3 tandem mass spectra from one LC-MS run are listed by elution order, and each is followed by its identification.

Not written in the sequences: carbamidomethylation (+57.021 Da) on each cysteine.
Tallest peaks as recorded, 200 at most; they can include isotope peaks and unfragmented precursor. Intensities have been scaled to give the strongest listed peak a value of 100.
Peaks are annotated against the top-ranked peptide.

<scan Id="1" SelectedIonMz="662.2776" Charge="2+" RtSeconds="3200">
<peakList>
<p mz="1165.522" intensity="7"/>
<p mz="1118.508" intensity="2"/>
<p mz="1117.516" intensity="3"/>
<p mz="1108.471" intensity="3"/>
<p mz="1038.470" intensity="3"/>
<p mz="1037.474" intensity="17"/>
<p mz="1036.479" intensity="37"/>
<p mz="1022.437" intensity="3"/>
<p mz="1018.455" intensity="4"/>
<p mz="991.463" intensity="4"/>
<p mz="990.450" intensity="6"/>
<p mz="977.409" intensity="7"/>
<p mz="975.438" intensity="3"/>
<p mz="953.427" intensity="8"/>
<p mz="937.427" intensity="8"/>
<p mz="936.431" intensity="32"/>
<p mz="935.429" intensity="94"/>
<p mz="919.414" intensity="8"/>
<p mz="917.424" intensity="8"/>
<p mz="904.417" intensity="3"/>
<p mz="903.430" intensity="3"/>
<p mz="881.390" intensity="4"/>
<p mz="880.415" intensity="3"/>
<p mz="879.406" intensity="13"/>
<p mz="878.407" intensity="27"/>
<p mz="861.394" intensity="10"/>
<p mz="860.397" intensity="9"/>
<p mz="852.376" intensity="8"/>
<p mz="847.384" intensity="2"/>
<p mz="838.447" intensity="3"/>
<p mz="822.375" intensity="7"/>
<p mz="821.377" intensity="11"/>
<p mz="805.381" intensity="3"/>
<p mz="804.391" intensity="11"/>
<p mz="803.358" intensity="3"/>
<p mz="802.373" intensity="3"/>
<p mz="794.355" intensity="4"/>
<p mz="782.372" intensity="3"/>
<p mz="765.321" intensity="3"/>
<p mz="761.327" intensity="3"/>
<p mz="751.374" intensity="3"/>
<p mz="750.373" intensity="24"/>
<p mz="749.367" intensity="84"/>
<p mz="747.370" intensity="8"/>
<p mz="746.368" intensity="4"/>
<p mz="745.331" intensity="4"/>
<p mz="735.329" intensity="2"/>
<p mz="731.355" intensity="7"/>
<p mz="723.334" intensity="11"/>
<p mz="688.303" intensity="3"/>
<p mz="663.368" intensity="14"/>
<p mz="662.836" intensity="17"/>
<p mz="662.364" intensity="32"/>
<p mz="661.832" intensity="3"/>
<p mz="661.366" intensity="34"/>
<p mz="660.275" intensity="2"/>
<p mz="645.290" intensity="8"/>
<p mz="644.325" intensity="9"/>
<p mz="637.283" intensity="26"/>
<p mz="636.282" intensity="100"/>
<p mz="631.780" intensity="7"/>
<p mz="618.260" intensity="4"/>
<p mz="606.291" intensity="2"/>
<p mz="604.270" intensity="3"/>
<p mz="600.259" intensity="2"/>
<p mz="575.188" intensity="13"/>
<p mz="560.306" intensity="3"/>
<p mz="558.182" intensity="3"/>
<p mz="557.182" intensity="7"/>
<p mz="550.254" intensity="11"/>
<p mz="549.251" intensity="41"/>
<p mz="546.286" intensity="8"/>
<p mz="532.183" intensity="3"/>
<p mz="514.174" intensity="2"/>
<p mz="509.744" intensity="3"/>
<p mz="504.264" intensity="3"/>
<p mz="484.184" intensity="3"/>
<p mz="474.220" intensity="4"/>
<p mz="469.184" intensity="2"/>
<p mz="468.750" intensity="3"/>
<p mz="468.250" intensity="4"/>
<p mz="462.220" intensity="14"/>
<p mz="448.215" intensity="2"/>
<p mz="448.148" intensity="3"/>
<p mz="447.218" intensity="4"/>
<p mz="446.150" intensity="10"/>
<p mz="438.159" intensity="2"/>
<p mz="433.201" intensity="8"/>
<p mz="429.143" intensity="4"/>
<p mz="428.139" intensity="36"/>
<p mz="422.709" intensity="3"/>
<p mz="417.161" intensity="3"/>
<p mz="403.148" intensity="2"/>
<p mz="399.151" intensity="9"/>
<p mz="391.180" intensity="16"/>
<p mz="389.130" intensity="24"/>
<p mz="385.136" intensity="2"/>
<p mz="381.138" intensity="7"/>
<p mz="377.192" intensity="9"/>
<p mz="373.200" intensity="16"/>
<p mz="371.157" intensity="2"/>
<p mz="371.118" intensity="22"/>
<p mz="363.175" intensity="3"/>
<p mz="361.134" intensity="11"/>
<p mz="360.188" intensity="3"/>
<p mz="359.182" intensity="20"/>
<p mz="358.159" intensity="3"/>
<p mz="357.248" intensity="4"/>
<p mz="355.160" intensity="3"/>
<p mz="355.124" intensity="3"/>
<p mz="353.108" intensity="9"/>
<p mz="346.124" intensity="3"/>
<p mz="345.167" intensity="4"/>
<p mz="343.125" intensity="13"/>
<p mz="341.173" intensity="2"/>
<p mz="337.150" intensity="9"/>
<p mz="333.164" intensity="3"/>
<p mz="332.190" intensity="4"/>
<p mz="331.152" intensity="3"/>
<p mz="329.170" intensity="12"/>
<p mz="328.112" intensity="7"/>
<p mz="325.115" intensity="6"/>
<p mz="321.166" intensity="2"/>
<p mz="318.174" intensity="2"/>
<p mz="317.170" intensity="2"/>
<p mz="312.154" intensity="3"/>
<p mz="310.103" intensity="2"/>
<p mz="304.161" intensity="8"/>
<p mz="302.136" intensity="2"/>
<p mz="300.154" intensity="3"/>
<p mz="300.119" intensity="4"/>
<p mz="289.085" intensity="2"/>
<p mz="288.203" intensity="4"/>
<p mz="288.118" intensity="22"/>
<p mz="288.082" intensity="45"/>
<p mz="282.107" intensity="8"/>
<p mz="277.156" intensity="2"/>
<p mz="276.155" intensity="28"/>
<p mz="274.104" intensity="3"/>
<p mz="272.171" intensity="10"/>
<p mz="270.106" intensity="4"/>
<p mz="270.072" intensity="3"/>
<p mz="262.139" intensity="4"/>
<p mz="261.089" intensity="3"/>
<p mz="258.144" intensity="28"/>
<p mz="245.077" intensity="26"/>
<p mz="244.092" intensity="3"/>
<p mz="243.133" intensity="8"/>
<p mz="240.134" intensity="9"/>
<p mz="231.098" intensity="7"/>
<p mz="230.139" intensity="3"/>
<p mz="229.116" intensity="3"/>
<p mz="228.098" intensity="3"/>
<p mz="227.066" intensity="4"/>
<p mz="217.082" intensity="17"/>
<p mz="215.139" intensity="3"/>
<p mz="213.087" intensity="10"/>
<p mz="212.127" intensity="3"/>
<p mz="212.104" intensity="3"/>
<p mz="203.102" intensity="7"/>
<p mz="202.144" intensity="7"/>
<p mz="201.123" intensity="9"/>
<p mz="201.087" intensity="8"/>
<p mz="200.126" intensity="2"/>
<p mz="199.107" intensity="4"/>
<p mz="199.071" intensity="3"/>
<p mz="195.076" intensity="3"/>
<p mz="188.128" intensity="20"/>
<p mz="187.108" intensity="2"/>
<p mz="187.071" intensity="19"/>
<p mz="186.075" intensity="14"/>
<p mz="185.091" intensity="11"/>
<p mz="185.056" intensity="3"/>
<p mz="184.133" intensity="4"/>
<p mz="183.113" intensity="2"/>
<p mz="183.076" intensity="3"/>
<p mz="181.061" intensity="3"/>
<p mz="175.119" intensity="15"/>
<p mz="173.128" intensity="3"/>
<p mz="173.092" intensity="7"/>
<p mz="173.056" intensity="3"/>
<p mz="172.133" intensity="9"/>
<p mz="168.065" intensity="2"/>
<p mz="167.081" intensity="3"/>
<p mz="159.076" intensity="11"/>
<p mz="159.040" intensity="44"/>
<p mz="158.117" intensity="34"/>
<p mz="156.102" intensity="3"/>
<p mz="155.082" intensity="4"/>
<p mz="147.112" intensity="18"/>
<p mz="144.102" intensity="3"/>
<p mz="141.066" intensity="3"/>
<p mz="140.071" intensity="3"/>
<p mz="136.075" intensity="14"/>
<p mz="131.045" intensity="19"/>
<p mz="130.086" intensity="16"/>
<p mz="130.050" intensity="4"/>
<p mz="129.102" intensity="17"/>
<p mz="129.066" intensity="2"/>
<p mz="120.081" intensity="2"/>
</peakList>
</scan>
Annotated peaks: y1 +K (147.11), y2 +E (276.16), y3 +D (391.18), y4 +A (462.22), y5 +S (549.25), y6 +S (636.28), y7 +L (749.37), y8 +E (878.41), y9 +G (935.43), y10 +T (1036.48), y11 +E (1165.52), b1 +(carb)-D (159.04), b2 +E (288.08), b3 +T (389.13), b4 +G (446.15), b5 +E (575.19), y1-H2O (129.10), y1-NH3 (130.09), y2-H2O (258.14), y7-H2O (731.36), y8-H2O (860.40), y9-H2O (917.42), b2-H2O (270.07), b3-H2O (371.12), b4-H2O (428.14), b5-H2O (557.18), a1 (131.05), a3 (361.13), TG-H2O internal (141.07), TG internal (159.08), LS-CO internal (173.13), LS-H2O internal (183.11), GE internal (187.07), LS internal (201.12), ET-CO internal (203.10), ET-H2O internal (213.09), EL-CO internal (215.14), DE-CO internal (217.08), DE-H2O internal (227.07), ET internal (231.10), EL internal (243.13), DE internal (245.08), ETG-H2O internal (270.11), SAD internal (274.10), ETG internal (288.12), GEL internal (300.15), SADE internal (403.15), ETGE internal (417.16), y2 13C (277.16), b2 13C (289.09), b4-H2O 13C (429.14), y5 13C (550.25), b5-H2O 13C (558.18), y6 13C (637.28), y7 13C (750.37), y7 13C2 (751.37), y8 13C (879.41), y8 13C2 (880.42), y9 13C (936.43), y9 13C2 (937.43), y10 13C (1037.47), y10 13C2 (1038.47)
Best hit: (carb)-DETGELSSADEK
Match probability: 99%
Next best: none

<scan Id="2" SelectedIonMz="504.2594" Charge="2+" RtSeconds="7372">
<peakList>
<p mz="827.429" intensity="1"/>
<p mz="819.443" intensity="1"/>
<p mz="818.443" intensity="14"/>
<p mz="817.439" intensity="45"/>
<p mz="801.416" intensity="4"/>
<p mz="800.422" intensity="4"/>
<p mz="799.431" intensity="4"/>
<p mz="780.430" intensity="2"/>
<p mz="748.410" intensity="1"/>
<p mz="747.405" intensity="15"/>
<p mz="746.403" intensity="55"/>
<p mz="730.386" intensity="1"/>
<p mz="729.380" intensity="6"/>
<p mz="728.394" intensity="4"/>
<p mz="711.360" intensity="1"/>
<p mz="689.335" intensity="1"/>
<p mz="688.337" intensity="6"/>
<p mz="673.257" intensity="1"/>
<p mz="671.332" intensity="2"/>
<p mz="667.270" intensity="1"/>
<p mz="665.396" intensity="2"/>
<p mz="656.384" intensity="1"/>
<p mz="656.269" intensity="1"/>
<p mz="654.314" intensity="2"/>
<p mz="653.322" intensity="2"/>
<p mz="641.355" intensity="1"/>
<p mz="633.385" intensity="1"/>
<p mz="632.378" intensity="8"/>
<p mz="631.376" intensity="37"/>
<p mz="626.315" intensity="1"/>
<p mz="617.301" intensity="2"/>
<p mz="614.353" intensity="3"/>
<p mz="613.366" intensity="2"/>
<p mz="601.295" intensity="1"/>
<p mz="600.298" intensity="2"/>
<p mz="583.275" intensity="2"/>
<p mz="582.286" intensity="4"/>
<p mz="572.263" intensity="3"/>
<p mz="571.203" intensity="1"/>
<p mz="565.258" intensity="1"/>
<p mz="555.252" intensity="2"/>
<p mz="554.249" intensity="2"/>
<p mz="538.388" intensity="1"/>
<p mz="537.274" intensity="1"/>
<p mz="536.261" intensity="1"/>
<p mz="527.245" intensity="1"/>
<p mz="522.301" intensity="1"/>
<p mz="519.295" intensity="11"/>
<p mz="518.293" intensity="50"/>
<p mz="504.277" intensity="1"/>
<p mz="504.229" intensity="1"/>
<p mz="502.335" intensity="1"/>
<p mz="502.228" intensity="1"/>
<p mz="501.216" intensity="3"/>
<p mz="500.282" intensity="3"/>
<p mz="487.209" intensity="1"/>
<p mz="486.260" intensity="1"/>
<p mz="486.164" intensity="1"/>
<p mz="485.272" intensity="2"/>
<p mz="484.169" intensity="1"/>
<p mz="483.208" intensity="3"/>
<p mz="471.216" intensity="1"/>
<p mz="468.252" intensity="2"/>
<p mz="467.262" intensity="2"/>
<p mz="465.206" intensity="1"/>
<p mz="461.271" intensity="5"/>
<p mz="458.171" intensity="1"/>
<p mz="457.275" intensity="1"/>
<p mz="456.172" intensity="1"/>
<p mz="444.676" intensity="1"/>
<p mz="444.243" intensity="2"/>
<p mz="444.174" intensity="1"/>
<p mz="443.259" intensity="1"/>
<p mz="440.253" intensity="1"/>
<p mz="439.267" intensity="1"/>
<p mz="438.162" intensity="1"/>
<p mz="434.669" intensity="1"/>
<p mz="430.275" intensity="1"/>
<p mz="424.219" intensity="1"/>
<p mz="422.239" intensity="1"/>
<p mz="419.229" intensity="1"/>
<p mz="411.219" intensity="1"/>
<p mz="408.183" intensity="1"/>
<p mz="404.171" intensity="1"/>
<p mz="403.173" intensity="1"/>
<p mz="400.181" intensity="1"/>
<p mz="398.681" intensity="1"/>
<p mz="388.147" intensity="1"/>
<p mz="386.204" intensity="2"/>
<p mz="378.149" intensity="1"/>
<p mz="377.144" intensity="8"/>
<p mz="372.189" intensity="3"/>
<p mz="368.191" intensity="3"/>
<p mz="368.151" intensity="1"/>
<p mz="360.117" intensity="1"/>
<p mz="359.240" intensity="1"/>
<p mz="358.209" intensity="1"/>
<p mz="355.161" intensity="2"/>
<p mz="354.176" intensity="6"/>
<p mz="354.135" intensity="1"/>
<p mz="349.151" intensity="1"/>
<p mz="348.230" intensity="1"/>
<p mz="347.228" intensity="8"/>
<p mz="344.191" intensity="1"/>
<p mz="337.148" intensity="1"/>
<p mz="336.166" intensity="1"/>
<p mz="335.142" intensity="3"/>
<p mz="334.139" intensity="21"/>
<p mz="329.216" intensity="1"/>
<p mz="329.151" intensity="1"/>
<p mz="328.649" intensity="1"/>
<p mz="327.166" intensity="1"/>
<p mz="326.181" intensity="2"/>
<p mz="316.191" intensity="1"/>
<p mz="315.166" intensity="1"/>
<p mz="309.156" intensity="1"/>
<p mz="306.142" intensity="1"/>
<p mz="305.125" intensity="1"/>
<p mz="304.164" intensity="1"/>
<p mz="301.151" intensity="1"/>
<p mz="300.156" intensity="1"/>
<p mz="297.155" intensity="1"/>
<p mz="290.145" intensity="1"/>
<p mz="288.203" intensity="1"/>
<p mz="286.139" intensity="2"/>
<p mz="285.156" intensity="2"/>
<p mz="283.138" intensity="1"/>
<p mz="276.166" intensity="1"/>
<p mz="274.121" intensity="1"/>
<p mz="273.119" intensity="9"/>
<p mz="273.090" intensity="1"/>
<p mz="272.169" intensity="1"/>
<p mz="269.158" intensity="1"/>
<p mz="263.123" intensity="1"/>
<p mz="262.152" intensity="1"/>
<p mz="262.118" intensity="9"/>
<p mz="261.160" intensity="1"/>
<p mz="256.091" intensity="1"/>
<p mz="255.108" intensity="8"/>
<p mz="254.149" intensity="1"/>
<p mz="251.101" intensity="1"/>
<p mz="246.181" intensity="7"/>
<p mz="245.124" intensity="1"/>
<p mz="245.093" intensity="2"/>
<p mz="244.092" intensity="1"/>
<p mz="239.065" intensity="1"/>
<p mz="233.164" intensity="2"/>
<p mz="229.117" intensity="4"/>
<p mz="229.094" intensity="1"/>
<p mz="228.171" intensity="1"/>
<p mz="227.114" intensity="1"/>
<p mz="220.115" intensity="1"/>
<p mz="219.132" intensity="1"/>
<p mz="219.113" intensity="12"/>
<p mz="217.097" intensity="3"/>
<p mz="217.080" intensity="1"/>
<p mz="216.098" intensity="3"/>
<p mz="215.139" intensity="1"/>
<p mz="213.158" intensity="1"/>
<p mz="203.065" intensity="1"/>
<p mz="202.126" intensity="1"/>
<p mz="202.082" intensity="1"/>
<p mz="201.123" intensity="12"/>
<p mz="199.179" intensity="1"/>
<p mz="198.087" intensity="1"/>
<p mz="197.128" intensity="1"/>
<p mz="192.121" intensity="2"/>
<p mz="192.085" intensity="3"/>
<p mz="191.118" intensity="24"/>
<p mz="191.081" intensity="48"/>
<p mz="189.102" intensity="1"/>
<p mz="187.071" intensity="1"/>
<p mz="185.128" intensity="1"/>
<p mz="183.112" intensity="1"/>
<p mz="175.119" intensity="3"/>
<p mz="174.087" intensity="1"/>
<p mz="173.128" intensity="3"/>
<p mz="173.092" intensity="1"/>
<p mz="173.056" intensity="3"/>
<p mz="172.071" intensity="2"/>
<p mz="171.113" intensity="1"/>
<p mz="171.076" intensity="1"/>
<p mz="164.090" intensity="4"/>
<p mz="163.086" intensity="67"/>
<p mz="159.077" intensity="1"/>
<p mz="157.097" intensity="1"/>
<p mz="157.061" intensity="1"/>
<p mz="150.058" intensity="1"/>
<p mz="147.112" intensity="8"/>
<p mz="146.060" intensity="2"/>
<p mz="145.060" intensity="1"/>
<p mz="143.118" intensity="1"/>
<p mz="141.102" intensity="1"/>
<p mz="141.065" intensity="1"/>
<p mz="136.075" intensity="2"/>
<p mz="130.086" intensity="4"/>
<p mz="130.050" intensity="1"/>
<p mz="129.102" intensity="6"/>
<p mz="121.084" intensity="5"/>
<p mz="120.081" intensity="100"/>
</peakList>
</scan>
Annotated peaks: y1 +K (147.11), y2 +V (246.18), y3 +T (347.23), y4 +N (461.27), y5 +G (518.29), y6 +I (631.38), y6++ (316.19), y7 +D (746.40), y8 +A (817.44), b1 +(carb)-F (191.08), b2 +A (262.12), b3 +D (377.14), y1-H2O (129.10), y1-NH3 (130.09), y2-H2O (228.17), y3-H2O (329.22), y4-H2O (443.26), y4-NH3 (444.24), y5-H2O (500.28), y6-H2O (613.37), y6-NH3 (614.35), y7-H2O (728.39), y7-NH3 (729.38), y8-H2O (799.43), a1 (163.09), a3 (349.15), IG-CO internal (143.12), AD-CO internal (159.08), IG internal (171.11), GN internal (172.07), TV-CO internal (173.13), TV-H2O internal (183.11), AD internal (187.07), NT-H2O internal (198.09), TV internal (201.12), NT internal (216.10), DI internal (229.12), GNT-H2O internal (255.11), GNT internal (273.12), IGN internal (285.16), DIG internal (286.14), NTV-H2O internal (297.16), ADI internal (300.16), NTV internal (315.17), GNTV internal (372.19), IGNT internal (386.20), DIGN internal (400.18), imm. F (120.08), imm. F 13C (121.08), a1 13C (164.09), b1 13C (192.09), TV internal 13C (202.13), b2 13C (263.12), GNT internal 13C (274.12), y3 13C (348.23), b3 13C (378.15), y5 13C (519.30), y6 13C (632.38), y6 13C2 (633.39), y7-NH3 13C (730.39), y7 13C (747.41), y7 13C2 (748.41), y8 13C (818.44), y8 13C2 (819.44)
Best hit: (carb)-FADIGNTVK
Match probability: 99%
Next best: none

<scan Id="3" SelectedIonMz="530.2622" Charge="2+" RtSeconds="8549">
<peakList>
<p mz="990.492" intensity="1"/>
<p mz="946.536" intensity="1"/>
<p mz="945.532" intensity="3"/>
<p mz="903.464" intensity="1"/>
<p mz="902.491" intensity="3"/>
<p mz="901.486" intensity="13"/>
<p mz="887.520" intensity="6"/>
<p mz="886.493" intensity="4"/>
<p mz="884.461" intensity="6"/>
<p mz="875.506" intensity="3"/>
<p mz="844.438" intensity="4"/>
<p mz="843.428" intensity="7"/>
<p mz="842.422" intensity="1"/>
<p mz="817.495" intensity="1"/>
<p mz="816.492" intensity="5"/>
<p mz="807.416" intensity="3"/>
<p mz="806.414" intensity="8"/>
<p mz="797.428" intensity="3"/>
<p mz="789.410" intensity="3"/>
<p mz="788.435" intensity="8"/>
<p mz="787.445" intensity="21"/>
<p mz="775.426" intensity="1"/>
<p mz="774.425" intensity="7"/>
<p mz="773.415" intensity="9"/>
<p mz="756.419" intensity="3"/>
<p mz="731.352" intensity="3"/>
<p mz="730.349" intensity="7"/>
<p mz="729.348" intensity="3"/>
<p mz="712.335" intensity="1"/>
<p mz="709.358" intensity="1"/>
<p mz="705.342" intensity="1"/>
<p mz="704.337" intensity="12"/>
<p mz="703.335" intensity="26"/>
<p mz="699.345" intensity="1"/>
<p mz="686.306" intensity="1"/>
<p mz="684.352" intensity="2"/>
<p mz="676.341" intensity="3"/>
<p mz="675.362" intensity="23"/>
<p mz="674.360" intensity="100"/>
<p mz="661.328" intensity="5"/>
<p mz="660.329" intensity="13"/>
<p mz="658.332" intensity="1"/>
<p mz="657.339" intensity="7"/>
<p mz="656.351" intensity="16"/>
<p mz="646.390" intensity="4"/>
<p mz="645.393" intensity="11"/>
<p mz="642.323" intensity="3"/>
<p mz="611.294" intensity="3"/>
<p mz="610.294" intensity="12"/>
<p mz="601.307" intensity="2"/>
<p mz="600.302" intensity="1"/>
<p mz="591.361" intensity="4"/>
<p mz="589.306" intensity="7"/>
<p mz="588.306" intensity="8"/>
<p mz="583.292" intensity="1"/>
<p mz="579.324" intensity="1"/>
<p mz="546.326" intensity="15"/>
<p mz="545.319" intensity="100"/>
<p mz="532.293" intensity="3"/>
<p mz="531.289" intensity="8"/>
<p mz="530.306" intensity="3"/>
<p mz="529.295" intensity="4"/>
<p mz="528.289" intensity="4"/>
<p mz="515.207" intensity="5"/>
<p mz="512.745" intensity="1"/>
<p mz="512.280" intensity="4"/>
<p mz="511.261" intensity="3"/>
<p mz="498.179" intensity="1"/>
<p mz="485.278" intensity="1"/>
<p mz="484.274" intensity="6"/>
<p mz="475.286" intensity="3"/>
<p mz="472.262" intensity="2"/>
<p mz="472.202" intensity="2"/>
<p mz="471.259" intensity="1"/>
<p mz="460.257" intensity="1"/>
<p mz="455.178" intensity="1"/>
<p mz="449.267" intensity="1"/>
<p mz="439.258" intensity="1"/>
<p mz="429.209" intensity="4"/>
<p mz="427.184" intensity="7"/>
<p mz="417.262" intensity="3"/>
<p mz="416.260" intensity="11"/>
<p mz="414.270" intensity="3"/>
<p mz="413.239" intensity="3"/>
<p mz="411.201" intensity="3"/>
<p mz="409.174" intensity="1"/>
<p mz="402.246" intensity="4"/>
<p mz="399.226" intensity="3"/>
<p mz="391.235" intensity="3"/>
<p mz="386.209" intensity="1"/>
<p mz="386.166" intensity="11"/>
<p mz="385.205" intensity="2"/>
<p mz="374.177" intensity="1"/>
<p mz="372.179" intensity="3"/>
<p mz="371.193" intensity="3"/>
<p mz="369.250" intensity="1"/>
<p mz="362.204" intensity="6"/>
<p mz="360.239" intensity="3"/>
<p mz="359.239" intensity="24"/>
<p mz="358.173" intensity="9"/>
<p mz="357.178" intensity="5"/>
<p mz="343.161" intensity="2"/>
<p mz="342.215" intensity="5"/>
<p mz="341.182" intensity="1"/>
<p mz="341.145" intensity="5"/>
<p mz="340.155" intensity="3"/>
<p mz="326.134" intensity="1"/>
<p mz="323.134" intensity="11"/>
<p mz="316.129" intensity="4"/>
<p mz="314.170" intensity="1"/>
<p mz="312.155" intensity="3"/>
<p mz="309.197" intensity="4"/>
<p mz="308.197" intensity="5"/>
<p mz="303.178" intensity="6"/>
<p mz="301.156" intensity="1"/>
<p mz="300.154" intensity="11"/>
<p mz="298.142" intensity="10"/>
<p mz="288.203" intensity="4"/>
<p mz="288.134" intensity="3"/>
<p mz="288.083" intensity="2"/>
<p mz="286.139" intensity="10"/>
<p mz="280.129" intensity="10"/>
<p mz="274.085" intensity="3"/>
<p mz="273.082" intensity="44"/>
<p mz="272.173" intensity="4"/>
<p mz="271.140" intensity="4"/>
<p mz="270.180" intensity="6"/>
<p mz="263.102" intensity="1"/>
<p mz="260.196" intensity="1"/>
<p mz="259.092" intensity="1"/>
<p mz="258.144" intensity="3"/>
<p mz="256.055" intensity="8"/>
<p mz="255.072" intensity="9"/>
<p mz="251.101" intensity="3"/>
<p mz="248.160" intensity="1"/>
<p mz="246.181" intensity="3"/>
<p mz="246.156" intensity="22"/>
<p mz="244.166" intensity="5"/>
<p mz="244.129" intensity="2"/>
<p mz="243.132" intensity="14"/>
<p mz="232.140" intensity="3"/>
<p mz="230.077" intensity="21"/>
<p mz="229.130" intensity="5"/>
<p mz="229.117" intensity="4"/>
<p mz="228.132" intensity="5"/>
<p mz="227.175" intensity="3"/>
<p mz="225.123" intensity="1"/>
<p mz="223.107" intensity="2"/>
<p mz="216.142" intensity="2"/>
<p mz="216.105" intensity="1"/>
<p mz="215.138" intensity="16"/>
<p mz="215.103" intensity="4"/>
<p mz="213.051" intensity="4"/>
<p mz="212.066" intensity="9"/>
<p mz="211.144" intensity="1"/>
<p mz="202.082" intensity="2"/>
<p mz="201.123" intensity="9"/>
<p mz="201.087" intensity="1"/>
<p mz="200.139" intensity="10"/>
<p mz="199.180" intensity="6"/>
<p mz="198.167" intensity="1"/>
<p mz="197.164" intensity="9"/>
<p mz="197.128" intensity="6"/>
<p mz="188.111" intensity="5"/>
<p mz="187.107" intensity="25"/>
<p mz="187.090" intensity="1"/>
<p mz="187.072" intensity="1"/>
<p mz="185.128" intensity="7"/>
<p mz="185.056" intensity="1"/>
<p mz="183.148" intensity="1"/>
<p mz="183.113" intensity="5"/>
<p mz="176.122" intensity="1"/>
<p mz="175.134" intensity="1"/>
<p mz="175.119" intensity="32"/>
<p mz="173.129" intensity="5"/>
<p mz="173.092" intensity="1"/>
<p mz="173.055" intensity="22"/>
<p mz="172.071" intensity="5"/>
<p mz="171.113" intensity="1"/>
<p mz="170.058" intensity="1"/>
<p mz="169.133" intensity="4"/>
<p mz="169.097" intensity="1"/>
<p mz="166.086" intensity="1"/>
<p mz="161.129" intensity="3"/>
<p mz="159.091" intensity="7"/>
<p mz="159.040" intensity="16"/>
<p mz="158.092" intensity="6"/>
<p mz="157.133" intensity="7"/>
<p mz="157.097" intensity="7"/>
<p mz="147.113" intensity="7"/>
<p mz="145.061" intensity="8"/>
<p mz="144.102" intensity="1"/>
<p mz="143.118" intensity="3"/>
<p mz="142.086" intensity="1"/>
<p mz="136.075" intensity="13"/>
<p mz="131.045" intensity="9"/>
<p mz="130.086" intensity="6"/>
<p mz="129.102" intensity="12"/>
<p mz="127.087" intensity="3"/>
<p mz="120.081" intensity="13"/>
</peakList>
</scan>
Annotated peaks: y1 +R (175.12), y2 +A (246.16), y3 +L (359.24), y4 +W (545.32), y5 +E (674.36), y6 +L (787.45), y7 +N (901.49), b1 +(carb)-D (159.04), b2 +N (273.08), b3 +L (386.17), b4 +E (515.21), y1-NH3 (158.09), y2-NH3 (229.13), y3-NH3 (342.22), y4-NH3 (528.29), y5-H2O (656.35), y5-NH3 (657.34), y7-NH3 (884.46), b2-H2O (255.07), b2-NH3 (256.06), b4-NH3 (498.18), a1 (131.05), a3 (358.17), LA-CO internal (157.13), LA internal (185.13), NL-CO internal (200.14), LE-CO internal (215.14), LE-H2O internal (225.12), NL internal (228.13), LE internal (243.13), EW-CO internal (288.13), EW internal (316.13), NLE internal (357.18), LEW-H2O internal (411.20), LEW internal (429.21), imm. W (159.09), y1 13C (176.12), LE-CO internal 13C (216.14), b2 13C (274.09), y3 13C (360.24), y4 13C (546.33), y5 13C (675.36), y7 13C (902.49)
Best hit: (carb)-DNLEWLAR
Match probability: 99%
Next best: none

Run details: The material is from Homo sapiens. Experimental condition: run type: fraction series; strain: HEK293; material: cells; dose: 250 µg peptide; fraction: 01. Digested with trypsin. Frag. method: HCD.